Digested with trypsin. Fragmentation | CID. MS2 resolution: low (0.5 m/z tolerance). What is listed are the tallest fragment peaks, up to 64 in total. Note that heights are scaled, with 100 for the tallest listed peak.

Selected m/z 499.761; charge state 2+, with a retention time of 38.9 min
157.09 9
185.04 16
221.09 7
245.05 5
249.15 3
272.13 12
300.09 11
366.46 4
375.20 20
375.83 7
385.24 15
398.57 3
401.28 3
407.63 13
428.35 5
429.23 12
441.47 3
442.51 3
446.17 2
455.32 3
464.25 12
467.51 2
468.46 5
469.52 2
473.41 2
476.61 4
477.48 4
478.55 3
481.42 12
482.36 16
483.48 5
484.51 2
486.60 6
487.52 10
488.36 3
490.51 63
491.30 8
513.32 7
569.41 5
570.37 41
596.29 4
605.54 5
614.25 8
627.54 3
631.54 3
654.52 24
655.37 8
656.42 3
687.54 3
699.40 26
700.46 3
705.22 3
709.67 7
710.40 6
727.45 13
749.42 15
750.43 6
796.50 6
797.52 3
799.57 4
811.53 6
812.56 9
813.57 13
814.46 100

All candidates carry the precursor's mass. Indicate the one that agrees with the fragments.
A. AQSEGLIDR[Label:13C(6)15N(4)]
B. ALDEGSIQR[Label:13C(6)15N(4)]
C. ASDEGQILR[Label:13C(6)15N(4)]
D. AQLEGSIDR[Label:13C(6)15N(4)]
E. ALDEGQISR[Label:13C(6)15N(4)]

Choice E (ALDEGQISR[Label:13C(6)15N(4)]). The b and y ion matches total 7 for A, 10 for B, 4 for C, 7 for D and 14 for E.

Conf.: 0.99
Peak labels: a2 157.09; y1 or b2 185.04; y2 or a3 272.13; b3 300.09; y3 385.24; y7++ 407.63; b4 429.23; y8++ 464.25; prec-H2O++ 490.51; y4 513.32; y5 570.37; b6-H2O 596.29; b6 614.25; y6 699.40; y6 13C 700.46; b7-NH3 710.40; b7 727.45; y7 814.46